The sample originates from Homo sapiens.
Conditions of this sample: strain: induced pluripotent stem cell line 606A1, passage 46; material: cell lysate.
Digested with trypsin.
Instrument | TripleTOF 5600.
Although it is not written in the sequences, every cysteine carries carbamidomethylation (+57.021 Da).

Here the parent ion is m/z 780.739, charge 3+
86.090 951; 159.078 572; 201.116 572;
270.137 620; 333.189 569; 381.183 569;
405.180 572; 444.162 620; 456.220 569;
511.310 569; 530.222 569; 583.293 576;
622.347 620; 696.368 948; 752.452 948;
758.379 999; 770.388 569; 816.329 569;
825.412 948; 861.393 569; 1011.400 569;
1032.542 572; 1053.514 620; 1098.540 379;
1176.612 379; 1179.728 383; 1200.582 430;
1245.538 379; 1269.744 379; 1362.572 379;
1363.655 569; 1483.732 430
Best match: VANLLQIPQYFDLEIYSTGR (confidence 90%)
Molecular formula: C108H166N26O32
Monoisotopic mass: 2339.2161 Da
Explained intensity: 33%
Bond coverage: 8 of 19
From protein: Cohesin subunit SA-1 (STAG1, Q8WVM7)
Taxon: Homo sapiens
Neutral mass: 2339.195 Da
Order taken from the database: V1-I7, P8-Q9, D12-L13, Y16-S17, T18-R20
Annotation:
86.090 951 none; 159.078 572 none; 201.116 572 none;
270.137 620 none; 333.189 569 y3; 381.183 569 none;
405.180 572 none; 444.162 620 none; 456.220 569 none;
511.310 569 none; 530.222 569 none; 583.293 576 y5;
622.347 620 b6-NH3; 696.368 948 y6; 752.452 948 b7;
758.379 999 none; 770.388 569 none; 816.329 569 none;
825.412 948 y7; 861.393 569 none; 1011.400 569 none;
1032.542 572 none; 1053.514 620 y9; 1098.540 379 none;
1176.612 379 none; 1179.728 383 none; 1200.582 430 y10;
1245.538 379 none; 1269.744 379 none; 1362.572 379 none;
1363.655 569 y11; 1483.732 430 none